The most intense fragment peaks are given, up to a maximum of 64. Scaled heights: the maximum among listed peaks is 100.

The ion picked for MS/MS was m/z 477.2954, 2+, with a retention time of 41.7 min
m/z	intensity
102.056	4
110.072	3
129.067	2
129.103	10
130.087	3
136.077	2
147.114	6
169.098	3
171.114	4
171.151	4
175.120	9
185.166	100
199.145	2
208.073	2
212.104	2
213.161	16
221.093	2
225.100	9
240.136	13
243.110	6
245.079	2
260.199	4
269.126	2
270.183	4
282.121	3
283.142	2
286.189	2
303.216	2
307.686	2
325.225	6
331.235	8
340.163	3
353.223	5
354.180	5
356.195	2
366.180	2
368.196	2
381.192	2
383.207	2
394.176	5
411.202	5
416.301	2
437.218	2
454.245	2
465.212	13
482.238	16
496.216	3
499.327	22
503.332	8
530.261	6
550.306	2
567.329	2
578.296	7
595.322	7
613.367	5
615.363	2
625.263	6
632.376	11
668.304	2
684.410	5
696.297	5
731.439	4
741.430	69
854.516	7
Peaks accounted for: 129.07 (internal-GA) | 129.10 (y1-18) | 130.09 (y1-17) | 147.11 (y1) | 169.10 (internal-PA) | 171.11 (internal-IG) | 185.17 (a2) | 212.10 (internal-NP) | 213.16 (b2) | 240.14 (internal-PAA) | 243.11 (internal-GAN) | 260.20 (y2) | 270.18 (b3) | 283.14 (internal-ANP) | 331.24 (y3) | 340.16 (internal-GANP) | 353.22 (internal-PAAI) | 354.18 (internal-ANPA) | 356.20 (internal-IGAN) | 499.33 (y5) | 613.37 (y6) | 684.41 (y7) | 741.43 (y8) | 854.52 (y9)
Proposed sequence: VIGANPAAIK
P(correct): 0.99
Not ruled out: none close
PTMs: none | Molecular formula: C43H76N12O12 | Calculated monoisotopic mass: 952.5706 Da | Matched intensity: 64% | Bonds covered: 8 of 9 | Source protein: Thioredoxin (TRX1, A0A1D8PU69) | Species: Candida albicans | Order taken from the database: P6-A7
Probable second peptide in the scan: SHGVDEAVESLKR, charge 3, m/z 476.25; its peaks: 175.12 (y1) | 225.10 (b2) | 282.12 (b3) | 303.22 (y2) | 381.19 (b4) | 416.30 (y3) | 496.22 (b5) | 503.33 (y4) | 625.26 (b6) | 632.38 (y5) | 696.30 (b7)

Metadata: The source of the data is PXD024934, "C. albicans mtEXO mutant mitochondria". The sample under study is from Candida albicans. Recorded for this sample: material: isolated mitochondria; extract: FASP trypsin digest. Protease used: trypsin. Acquisition: HCD on LTQ Orbitrap Elite.